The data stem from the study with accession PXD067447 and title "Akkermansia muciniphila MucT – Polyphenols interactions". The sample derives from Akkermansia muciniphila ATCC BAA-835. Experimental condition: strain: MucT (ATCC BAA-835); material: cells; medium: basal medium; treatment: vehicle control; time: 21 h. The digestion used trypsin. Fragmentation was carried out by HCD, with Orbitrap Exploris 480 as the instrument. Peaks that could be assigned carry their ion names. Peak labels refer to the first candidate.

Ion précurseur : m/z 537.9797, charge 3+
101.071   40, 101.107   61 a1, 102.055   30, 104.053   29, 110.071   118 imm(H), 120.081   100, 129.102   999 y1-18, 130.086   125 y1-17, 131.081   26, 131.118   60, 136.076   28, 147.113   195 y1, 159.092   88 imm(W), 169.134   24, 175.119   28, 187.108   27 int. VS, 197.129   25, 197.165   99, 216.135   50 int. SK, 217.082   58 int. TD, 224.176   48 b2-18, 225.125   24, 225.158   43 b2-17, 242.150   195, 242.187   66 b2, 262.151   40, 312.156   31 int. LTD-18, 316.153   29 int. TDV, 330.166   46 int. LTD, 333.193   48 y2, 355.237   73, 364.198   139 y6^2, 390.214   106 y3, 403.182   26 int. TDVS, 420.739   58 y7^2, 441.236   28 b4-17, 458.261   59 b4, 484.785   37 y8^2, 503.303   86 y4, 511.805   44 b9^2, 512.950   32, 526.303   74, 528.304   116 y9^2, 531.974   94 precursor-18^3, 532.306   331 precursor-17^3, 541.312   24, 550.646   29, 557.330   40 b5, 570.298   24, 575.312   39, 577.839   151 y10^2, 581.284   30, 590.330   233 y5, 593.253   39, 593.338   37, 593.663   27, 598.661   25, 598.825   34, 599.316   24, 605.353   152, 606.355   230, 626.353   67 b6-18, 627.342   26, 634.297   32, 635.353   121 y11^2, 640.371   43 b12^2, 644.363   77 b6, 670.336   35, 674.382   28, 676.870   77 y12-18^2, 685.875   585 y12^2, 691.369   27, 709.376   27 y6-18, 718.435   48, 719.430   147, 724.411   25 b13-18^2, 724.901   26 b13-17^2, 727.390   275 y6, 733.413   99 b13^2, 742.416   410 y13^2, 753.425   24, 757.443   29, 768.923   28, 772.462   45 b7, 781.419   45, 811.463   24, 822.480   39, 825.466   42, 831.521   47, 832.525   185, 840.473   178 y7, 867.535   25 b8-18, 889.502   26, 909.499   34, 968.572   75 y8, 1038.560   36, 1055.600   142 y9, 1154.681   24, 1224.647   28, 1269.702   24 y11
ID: KLTDVSKLHSLGWK, probability 99%
Modified residues: none
Theoretical neutral mass: 1610.9144 Da
Mass error: +1.8 ppm
Intensity explained: 69%
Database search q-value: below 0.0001
Protein: GDP-L-fucose synthase (fcl, B2URI8)
Residues: 324-337
Likely also present: LQILPVHPR (2+, m/z 536.84): y1 175.119, b2 242.150, b3 355.237, y5 605.353, y6 718.435, y7 831.521